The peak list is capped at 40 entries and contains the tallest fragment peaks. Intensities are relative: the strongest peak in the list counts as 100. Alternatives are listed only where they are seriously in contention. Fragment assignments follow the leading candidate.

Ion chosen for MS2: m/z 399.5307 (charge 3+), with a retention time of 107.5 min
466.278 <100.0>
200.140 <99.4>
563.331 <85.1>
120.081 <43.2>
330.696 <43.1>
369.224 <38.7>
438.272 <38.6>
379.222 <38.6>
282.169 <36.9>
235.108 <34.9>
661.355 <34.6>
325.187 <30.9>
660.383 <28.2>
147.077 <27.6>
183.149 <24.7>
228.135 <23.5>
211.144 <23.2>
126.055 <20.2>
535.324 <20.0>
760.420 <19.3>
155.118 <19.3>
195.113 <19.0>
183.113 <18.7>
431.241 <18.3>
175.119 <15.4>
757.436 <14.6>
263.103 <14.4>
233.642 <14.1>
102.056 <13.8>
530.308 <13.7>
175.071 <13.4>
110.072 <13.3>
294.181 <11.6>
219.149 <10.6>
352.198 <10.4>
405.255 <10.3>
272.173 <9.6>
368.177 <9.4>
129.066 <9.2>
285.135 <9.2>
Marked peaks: 110.072 Imm-H | 120.081 Imm-F | 147.077 a2 | 175.071 b2 | 294.181 y2 | 431.241 y3 | 530.308 y4 | 661.355 y5 | 760.420 y6
Best match: SSDFVMVHFK (prob. 0.99)
PTMs: none
Mass error: +0.6 ppm
Intensity explained: 18%
Species: Gallus gallus
Further peaks fit a co-eluting peptide: NLPLPPPPPPR (3+, m/z 398.90): 175.119 y1 | 228.135 b2 | 272.173 y2 | 325.187 b3 | 369.224 y3 | 438.272 b4 | 466.278 y4 | 535.324 b5 | 563.331 y5 | 660.383 y6 | 757.436 y7

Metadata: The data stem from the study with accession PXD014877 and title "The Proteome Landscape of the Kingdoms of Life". The sample: organism: Gallus gallus; fraction: high-pH fraction 7. The sample was digested using trypsin. Peptides were fragmented with HCD and the spectra were recorded on Q Exactive.